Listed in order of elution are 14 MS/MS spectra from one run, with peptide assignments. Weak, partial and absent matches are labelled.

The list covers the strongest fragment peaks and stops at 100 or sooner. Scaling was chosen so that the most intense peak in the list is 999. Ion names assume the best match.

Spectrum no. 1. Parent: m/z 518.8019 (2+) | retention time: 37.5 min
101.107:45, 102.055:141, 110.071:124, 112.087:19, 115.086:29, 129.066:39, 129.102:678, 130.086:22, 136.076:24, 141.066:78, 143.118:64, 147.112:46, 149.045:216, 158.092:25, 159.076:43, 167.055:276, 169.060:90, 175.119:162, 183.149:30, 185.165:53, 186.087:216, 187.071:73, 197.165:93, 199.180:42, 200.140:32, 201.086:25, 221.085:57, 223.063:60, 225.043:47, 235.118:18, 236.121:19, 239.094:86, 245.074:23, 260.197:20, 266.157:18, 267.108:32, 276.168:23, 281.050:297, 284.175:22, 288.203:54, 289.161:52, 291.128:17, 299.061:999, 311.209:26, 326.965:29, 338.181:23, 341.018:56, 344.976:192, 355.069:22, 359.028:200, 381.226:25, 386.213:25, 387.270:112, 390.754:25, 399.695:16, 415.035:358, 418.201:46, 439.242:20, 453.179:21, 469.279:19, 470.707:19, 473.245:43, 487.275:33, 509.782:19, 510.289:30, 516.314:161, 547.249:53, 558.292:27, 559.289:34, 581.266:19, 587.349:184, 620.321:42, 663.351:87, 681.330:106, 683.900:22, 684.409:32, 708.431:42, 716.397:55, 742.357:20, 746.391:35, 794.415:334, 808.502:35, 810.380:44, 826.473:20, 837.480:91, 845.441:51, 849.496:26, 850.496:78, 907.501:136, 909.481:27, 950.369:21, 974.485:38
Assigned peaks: 794.415 = y6; 175.119 = y1; 907.501 = y7; 681.330 = y5; 101.107 = a1; 158.092 = y1-NH3; 136.076 = imm Y; 276.168 = y2; 112.087 = imm R-NH3
Match: KIINQYTR via the M+1 peak, 80%

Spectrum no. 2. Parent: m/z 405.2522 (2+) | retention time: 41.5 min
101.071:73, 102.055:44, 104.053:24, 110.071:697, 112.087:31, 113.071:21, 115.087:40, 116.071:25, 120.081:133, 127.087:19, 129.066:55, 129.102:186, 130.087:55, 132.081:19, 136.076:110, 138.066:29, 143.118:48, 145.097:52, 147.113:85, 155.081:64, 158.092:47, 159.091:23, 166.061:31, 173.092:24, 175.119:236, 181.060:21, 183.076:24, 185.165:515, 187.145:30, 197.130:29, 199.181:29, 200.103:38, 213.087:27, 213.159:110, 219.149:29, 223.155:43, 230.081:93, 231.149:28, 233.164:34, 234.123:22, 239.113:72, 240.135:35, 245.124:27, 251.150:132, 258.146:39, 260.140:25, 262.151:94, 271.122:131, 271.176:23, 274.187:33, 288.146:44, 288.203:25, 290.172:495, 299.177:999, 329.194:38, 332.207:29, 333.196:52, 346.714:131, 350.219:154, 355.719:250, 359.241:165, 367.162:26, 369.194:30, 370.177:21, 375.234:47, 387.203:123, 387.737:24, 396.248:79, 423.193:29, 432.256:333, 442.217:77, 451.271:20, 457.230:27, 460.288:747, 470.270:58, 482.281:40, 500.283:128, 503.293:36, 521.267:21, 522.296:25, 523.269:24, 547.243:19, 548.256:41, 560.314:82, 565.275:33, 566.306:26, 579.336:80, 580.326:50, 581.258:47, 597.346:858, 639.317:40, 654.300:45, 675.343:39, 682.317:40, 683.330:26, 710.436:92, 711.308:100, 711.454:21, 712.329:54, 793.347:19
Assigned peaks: 299.177 = y5²⁺; 597.346 = y5; 460.288 = y4; 110.071 = imm H; 185.165 = a2; 290.172 = y5-H2O²⁺; 355.719 = y6²⁺; 175.119 = y1; 359.241 = y3; 350.219 = b3; 251.150 = LH internal; 346.714 = y6-H2O²⁺; 213.159 = b2; 710.436 = y6; 579.336 = y5-H2O; 396.248 = prec-H2O²⁺; 239.113 = HT internal; 155.081 = TA-H2O internal; 145.097 = TA-CO internal; 580.326 = y5-NH3; 158.092 = y1-NH3; 223.155 = LH-CO internal; 112.087 = imm R-NH3; 332.207 = b3-H2O; 288.203 = y2; 173.092 = TA internal; 271.176 = y2-NH3; 451.271 = b4
Match: VLHTALR, 99%

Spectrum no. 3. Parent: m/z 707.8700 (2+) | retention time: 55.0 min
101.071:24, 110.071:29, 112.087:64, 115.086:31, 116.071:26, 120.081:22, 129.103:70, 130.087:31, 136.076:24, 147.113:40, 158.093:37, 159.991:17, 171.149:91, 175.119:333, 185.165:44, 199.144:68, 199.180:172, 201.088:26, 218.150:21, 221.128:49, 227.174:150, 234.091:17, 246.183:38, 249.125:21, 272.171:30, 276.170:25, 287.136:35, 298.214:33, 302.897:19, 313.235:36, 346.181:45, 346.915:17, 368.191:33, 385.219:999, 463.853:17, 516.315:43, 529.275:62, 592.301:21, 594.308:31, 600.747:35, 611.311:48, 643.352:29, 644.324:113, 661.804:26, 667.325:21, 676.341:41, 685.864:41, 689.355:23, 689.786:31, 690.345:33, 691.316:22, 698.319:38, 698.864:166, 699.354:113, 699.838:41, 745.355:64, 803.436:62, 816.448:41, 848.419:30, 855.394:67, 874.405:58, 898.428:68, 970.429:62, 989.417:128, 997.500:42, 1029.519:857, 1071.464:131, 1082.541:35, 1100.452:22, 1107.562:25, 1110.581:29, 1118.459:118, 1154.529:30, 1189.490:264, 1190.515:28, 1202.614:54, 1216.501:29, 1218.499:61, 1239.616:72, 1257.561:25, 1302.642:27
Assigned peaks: 385.219 = b3; 1029.519 = y9; 175.119 = y1; 698.864 = prec-NH3²⁺; 1239.616 = b11; 898.428 = b8; 112.087 = imm R-NH3; 803.436 = y7; 611.311 = b5; 516.315 = y4; 997.500 = b9; 158.093 = y1-NH3; 287.136 = y2-NH3; 368.191 = b3-NH3; 1110.581 = b10
Match: RIDPETGEVLER via the M+1 peak, 99%

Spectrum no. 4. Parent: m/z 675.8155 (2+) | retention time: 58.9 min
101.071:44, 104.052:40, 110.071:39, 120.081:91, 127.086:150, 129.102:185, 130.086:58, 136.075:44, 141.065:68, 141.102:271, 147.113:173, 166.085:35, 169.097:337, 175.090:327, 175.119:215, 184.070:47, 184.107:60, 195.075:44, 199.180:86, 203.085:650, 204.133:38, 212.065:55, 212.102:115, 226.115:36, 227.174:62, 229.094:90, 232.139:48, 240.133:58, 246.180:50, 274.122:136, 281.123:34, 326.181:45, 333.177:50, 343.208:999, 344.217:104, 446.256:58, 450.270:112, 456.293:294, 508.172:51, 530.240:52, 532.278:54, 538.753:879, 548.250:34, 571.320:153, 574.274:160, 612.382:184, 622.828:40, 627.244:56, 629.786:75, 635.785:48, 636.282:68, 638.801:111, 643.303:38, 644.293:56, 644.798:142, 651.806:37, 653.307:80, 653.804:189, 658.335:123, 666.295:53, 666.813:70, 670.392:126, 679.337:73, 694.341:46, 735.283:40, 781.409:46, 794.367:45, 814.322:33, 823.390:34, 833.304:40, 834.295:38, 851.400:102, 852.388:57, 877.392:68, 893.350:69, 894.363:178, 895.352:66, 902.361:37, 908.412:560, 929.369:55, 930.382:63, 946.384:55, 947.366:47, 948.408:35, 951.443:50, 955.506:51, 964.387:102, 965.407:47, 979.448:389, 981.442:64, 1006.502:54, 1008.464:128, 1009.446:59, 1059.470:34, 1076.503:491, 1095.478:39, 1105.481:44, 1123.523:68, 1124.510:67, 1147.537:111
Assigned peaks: 538.753 = y11²⁺; 203.085 = b2; 908.412 = y9; 1076.503 = y11; 979.448 = y10; 175.090 = a2; 129.102 = y1-H2O; 147.113 = y1; 574.274 = y12²⁺; 274.122 = b3; 450.270 = y4; 1147.537 = y12; 120.081 = imm F; 679.337 = y6; 130.086 = y1-NH3; 240.133 = APA internal; 530.240 = y11-NH3²⁺; 246.180 = y2; 794.367 = y7; 104.052 = imm M; 1059.470 = y11-NH3
Match: AMAPAGGDNDGFVK via the M+1 peak, 99%

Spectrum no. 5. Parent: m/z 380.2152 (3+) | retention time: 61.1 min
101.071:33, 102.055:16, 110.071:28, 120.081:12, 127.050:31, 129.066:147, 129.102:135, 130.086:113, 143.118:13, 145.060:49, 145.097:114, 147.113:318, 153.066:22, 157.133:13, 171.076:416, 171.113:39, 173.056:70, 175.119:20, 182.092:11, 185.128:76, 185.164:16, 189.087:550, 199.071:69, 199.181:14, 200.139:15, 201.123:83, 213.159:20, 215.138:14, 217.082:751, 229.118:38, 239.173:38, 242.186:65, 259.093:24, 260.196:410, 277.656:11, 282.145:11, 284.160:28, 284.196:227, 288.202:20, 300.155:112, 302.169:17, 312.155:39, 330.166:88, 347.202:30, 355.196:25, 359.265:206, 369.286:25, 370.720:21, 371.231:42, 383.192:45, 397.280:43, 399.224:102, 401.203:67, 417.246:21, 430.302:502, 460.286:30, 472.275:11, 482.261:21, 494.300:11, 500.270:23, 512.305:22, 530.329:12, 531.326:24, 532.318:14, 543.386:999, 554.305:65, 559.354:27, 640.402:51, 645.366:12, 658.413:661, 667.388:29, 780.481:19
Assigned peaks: 330.166 = a3; 201.123 = a2; 554.305 = y4; 229.118 = b2; 667.388 = y5; 110.071 = imm H; 417.246 = y3; 482.261 = b8²⁺; 288.202 = y2; 175.119 = y1; 780.481 = y6; 102.055 = imm E; 277.656 = y4²⁺
Match: VEELIHELR via the M+1 peak, 75%

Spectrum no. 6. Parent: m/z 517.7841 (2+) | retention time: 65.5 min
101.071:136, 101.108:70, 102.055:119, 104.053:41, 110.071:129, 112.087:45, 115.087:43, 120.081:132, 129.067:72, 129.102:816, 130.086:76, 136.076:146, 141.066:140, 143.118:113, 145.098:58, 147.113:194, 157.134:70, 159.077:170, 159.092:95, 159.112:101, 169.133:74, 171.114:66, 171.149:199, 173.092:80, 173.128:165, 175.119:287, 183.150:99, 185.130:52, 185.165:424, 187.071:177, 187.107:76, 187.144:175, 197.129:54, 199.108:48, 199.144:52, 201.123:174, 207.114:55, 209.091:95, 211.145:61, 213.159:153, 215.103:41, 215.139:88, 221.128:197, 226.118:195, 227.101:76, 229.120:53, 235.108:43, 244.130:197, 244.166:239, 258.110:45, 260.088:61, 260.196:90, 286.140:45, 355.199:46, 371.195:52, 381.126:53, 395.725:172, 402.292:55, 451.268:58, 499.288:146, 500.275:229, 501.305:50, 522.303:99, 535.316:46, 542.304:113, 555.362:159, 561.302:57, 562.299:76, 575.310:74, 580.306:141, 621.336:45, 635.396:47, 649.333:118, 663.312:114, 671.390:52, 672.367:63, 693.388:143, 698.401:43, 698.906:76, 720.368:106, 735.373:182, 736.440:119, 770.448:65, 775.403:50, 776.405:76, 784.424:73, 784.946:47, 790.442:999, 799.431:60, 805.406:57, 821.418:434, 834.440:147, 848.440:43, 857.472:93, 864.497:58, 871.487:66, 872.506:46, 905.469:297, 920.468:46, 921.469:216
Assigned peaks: 790.442 = y6; 905.469 = y7; 175.119 = y1; 244.130 = b2; 226.118 = b2-H2O; 395.725 = y6²⁺; 136.076 = imm Y; 693.388 = y5; 580.306 = y4; 102.055 = imm E; 227.101 = b2-NH3; 562.299 = y4-H2O; 101.108 = a1; 451.268 = y3; 112.087 = imm R-NH3
Match: KDPLEYLR via the M+1 peak, 90%

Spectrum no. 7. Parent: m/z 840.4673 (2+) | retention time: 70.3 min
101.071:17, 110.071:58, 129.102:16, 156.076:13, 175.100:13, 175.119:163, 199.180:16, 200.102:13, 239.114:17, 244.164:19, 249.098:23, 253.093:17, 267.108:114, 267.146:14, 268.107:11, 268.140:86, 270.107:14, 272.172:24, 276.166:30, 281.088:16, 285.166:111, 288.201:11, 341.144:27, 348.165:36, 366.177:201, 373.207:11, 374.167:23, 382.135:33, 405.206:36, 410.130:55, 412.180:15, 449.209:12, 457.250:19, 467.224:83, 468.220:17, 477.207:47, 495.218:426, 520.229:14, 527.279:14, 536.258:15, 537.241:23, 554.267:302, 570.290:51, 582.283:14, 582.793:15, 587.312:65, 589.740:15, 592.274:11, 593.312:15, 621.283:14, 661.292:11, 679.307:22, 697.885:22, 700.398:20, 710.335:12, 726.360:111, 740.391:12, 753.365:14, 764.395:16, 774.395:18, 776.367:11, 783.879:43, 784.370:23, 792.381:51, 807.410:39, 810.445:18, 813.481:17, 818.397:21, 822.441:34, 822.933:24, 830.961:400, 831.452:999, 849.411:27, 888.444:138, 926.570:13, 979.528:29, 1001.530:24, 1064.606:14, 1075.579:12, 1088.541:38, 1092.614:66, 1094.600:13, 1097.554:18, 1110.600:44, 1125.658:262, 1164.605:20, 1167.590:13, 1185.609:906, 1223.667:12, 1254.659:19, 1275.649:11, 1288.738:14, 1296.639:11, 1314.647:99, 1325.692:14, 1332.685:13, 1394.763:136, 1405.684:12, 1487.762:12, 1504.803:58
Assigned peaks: 831.452 = prec-NH3²⁺; 830.961 = prec-H2O²⁺; 554.267 = b5; 1125.658 = y10; 175.119 = y1; 1394.763 = y13; 285.166 = b2; 268.140 = b2-NH3; 1092.614 = b10; 587.312 = y5; 1504.803 = b14; 570.290 = y5-NH3; 979.528 = b9; 341.144 = PGDA internal; 849.411 = b8-NH3; 374.167 = y3-NH3; 537.241 = b5-NH3; 697.885 = y13²⁺; 700.398 = y6; 101.071 = a1; 813.481 = y7; 536.258 = b5-H2O; 753.365 = b7; 1288.738 = b12; 270.107 = PGD internal; 582.283 = PGDAQI internal; 926.570 = y8; 200.102 = AQ internal; 1223.667 = y11-NH3; 1075.579 = b10-NH3
Match: QRPGDAQIIIPVSER via the M+1 peak, 99%

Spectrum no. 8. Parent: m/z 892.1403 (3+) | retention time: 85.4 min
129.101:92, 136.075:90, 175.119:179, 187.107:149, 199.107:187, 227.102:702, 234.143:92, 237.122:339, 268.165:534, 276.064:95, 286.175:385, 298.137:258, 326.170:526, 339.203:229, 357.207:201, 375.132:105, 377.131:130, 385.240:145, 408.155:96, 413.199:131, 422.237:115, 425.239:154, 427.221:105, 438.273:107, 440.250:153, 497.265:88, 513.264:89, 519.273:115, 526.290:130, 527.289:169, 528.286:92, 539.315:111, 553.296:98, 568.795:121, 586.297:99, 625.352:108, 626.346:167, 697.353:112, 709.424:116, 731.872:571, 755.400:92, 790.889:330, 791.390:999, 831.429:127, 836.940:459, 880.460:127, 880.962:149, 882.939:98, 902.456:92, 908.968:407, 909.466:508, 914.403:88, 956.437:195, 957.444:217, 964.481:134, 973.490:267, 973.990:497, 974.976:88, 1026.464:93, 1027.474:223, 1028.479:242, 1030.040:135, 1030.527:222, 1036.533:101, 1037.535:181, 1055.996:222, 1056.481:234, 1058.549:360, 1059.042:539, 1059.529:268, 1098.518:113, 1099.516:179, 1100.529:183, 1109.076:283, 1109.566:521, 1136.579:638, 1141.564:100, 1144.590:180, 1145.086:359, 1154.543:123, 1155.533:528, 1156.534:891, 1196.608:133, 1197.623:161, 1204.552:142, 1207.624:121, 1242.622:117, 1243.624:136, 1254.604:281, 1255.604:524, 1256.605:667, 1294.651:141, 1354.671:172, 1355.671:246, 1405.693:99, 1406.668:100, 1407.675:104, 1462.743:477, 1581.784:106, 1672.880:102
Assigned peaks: 1136.579 = y10; 731.872 = y14²⁺; 1059.042 = y21²⁺ isotope; 268.165 = b3-H2O; 909.466 = y18²⁺ isotope; 973.990 = y19²⁺ isotope; 1462.743 = y14; 836.940 = y16²⁺; 908.968 = y18²⁺; 286.175 = b3; 1058.549 = y21²⁺; 1145.086 = y23²⁺ isotope; 1109.076 = y22²⁺; 973.490 = y19²⁺; 1144.590 = y23²⁺; 175.119 = y1; 880.962 = y17²⁺ isotope; 187.107 = b2; 385.240 = b4; 1294.651 = y12; 1030.040 = y20²⁺; 964.481 = y19-H2O²⁺; 831.429 = y7; 880.460 = y17²⁺; 568.795 = y10²⁺; 1207.624 = y11; 709.424 = b8-H2O; 539.315 = b6-H2O; 438.273 = b5-H2O; 1672.880 = y16; 902.456 = y8
Match: VSVVATGLEGSPLPASAPHAAEQVQTR via the M+2 peak, 99%

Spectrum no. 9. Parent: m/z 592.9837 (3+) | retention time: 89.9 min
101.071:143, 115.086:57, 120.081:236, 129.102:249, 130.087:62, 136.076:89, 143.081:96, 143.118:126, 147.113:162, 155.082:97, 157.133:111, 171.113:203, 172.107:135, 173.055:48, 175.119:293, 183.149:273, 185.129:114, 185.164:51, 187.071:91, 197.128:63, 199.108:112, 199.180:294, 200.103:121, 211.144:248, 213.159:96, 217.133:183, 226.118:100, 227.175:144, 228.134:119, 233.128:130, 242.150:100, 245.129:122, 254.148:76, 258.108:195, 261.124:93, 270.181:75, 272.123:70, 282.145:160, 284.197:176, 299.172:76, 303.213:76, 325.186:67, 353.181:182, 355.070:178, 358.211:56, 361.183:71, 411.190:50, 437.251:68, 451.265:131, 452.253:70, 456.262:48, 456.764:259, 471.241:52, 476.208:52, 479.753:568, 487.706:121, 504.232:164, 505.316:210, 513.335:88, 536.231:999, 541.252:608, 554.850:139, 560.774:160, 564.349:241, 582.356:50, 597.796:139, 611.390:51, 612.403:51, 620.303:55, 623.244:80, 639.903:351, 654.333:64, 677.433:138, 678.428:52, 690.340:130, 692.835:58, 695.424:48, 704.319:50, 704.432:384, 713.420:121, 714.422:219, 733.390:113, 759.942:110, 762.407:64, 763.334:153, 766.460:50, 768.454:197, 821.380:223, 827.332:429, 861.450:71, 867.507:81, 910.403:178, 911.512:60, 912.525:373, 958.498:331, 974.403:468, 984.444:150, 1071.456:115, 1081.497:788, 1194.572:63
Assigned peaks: 1081.497 = y8; 541.252 = y8²⁺; 175.119 = y1; 564.349 = b6-H2O; 821.380 = y6; 353.181 = b4-NH3; 284.197 = AVL internal; 282.145 = b3-NH3; 984.444 = y7; 101.071 = a1; 597.796 = y9²⁺; 677.433 = b7-H2O; 172.107 = a2; 451.265 = b5-H2O; 690.340 = y5; 200.103 = b2; 242.150 = AVA internal; 136.076 = imm Y; 303.213 = y2; 299.172 = b3; 270.181 = VAV internal; 452.253 = b5-NH3; 654.333 = y10²⁺; 1194.572 = y9; 411.190 = y6²⁺; 582.356 = b6
Match: QAVAVLLPYMEEEKR via the M+1 peak, 99%

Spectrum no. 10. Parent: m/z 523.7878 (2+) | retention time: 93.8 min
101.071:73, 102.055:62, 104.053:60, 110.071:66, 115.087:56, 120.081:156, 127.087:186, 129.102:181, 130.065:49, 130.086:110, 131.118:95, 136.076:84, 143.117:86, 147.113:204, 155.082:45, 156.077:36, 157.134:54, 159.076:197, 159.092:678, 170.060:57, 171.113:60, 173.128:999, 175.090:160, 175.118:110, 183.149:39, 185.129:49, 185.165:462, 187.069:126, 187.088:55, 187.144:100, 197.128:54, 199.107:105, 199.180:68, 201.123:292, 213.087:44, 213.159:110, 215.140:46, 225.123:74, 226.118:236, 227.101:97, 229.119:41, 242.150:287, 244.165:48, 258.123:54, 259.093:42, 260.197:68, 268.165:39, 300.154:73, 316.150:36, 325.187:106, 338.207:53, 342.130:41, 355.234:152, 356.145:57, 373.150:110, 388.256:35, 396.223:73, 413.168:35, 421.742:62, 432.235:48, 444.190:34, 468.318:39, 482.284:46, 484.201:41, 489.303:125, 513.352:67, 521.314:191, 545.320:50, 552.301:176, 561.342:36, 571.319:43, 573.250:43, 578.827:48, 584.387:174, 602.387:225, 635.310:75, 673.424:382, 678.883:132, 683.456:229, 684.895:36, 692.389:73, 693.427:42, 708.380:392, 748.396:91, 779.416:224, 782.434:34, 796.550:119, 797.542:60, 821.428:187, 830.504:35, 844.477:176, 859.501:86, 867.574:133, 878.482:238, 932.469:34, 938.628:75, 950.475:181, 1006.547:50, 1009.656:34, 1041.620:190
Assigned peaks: 159.092 = imm W; 673.424 = y6; 602.387 = y5; 147.113 = y1; 159.076 = a2; 129.102 = y1-H2O; 187.069 = b2; 489.303 = y4; 373.150 = b3; 130.086 = y1-NH3; 859.501 = y7; 101.071 = imm Q; 260.197 = y2; 421.742 = y7-NH3²⁺; 388.256 = y3; 444.190 = b4
Match: DAWALTQLK via the M+1 peak, 99%

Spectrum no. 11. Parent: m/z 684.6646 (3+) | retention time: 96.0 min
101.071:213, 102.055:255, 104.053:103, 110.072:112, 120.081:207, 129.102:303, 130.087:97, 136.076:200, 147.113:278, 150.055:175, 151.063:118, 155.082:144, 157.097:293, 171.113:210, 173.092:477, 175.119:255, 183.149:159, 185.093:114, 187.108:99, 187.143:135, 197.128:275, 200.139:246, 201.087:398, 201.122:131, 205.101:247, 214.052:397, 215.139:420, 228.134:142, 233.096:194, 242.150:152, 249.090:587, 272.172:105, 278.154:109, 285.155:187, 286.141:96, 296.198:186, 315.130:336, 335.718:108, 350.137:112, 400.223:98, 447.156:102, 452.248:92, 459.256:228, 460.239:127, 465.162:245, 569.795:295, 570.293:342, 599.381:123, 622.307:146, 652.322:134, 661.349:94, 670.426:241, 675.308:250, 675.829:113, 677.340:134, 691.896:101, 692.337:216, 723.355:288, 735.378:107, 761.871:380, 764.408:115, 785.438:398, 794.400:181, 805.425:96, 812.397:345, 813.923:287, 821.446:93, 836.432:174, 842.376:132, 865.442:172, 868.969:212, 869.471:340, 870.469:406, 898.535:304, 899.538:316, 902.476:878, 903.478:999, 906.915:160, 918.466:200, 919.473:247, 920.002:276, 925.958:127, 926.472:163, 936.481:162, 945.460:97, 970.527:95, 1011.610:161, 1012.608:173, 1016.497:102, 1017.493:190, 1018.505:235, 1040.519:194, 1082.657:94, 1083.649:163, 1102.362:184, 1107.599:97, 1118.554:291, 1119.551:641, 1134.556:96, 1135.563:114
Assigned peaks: 173.092 = a2; 201.087 = b2; 761.871 = y14²⁺; 812.397 = y15²⁺; 315.130 = b3; 129.102 = y1-H2O; 147.113 = y1; 102.055 = imm E; 120.081 = imm F; 925.958 = y17²⁺; 110.072 = imm H; 278.154 = y2; 104.053 = imm M; 130.087 = y1-NH3
Match: AENITPFTHGSAAFTDIMK via the M+1 peak, 70%

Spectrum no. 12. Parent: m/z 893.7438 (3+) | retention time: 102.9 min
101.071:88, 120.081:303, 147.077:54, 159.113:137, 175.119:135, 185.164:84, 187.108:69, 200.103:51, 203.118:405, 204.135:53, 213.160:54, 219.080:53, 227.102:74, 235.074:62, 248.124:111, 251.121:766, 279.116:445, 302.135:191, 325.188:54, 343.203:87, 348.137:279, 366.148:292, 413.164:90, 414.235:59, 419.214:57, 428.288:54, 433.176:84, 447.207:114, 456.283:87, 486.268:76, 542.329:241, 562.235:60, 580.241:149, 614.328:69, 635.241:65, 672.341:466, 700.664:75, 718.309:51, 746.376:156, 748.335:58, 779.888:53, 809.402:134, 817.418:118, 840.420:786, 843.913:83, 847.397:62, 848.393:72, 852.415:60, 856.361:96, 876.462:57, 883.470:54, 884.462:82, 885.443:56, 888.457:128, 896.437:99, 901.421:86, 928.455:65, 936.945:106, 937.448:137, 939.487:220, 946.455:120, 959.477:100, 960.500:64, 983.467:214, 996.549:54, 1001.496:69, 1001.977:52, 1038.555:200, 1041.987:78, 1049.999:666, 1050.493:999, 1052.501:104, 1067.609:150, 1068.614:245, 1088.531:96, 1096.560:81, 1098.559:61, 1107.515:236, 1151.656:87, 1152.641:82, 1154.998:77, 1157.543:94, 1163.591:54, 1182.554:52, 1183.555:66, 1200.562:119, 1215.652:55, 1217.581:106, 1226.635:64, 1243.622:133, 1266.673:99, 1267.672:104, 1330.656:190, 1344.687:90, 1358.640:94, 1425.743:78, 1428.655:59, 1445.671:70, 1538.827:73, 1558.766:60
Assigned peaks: 1050.493 = y19²⁺ isotope; 251.121 = a2; 1049.999 = y19²⁺; 672.341 = y6; 279.116 = b2; 120.081 = imm F; 366.148 = b3; 348.137 = b3-H2O; 1107.515 = y20²⁺; 983.467 = y9; 302.135 = SVD internal; 580.241 = b5; 937.448 = y17²⁺ isotope; 175.119 = y1; 809.402 = y7; 1243.622 = y11; 1200.562 = y22²⁺; 447.207 = b4-H2O; 936.945 = y17²⁺; 896.437 = y8; 1358.640 = y12; 413.164 = DPEA internal; 101.071 = imm Q; 901.421 = y16²⁺; 433.176 = MSVD internal; 843.913 = y15²⁺; 1096.560 = y10; 1558.766 = y14; 562.235 = b5-H2O; 779.888 = y14²⁺
Match: FMSVDPEADQSLDFLSSHPNSAQR via the M+1 peak, 99%

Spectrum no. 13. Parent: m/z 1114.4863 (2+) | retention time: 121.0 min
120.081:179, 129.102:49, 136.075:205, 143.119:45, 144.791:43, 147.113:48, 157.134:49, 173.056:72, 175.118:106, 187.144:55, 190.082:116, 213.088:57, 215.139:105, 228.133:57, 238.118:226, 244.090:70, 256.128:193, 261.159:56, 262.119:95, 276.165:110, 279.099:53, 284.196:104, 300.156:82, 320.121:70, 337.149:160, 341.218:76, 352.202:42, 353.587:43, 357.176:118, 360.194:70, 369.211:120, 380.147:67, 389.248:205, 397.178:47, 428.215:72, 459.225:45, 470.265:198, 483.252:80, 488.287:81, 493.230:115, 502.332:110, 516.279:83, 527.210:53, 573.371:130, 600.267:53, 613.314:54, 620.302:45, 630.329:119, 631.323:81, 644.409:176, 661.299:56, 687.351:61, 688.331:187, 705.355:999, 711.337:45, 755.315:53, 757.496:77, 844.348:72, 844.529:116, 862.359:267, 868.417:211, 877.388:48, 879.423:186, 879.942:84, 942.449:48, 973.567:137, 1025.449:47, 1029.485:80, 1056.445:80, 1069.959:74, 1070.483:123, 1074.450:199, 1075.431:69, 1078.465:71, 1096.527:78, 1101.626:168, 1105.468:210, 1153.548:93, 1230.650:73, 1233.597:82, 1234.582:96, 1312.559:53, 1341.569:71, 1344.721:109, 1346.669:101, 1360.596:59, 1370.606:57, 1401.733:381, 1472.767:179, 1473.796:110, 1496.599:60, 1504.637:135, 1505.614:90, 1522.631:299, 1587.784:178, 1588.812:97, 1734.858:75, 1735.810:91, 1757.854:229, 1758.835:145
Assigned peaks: 705.355 = y7; 1522.631 = b15; 862.359 = b9; 238.118 = PGT-H2O internal; 868.417 = y8; 136.075 = imm Y; 256.128 = PGT internal; 688.331 = y7-NH3; 120.081 = imm F; 337.149 = y3; 369.211 = PGTL internal; 357.176 = LGEG internal; 190.082 = y2; 1153.548 = y11; 516.279 = PGTLF internal; 300.156 = LGE internal; 428.215 = b5; 844.348 = b9-H2O; 173.056 = y2-NH3; 1341.569 = b14-H2O; 320.121 = y3-NH3; 244.090 = GEG internal; 687.351 = y7-H2O; 157.134 = a2
Match: ALGEGMSTDPDPSTYPGTLFNG via the M+1 peak, 90%

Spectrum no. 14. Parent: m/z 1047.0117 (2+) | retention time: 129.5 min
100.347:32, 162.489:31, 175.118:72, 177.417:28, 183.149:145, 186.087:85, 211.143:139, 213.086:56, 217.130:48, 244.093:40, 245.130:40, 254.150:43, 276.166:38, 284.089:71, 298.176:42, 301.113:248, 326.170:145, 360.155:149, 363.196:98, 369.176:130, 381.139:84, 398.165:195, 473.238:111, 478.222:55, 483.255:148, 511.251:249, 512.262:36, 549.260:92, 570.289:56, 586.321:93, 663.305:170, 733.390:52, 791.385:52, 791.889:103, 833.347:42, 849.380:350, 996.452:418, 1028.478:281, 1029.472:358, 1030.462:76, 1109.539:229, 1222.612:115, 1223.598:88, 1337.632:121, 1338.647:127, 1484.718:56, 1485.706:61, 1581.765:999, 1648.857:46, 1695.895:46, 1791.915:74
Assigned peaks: 1581.765 = y13; 996.452 = y8; 849.380 = y7; 511.251 = b5; 301.113 = b3; 1109.539 = y9; 398.165 = b4; 663.305 = y6; 360.155 = PFD internal; 483.255 = a5; 183.149 = PL-CO internal; 326.170 = DPL internal; 211.143 = PL internal; 1338.647 = y11 isotope; 1337.632 = y11; 1222.612 = y10; 473.238 = LPFD internal; 791.889 = y13²⁺ isotope; 363.196 = y3; 586.321 = PFDLL internal; 549.260 = y5; 186.087 = b2; 381.139 = b4-NH3; 1791.915 = y15; 175.118 = y1; 284.089 = b3-NH3; 570.289 = PLPFD internal; 1484.718 = y12; 213.086 = DP internal; 478.222 = y4; 733.390 = PFDLLF internal; 791.385 = y13²⁺; 245.130 = PF internal; 244.093 = QD internal; 276.166 = y2
Match: GQDPLPFDLLFWNADSTR via the M+1 peak, 99%

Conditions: A ground-truth metaproteomics dataset built to benchmark statistical methods for differential protein abundance. Six microbes were grown in biological quadruplicate under one or two conditions (temperature, light, medium, or closely related strains) and their peptides were mixed at defined ratios into three background matrices (mouse feces, sterile corn root, gnotobiotic mouse feces), giving 13 mixes of different complexity in quadruplicate; pure cultures were also measured. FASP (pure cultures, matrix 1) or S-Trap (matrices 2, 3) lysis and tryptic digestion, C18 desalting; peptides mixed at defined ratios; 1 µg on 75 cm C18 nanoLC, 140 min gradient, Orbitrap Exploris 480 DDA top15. Peptides were produced with trypsin as the protease. The instrument was Orbitrap Exploris 480, and the fragmentation method was HCD.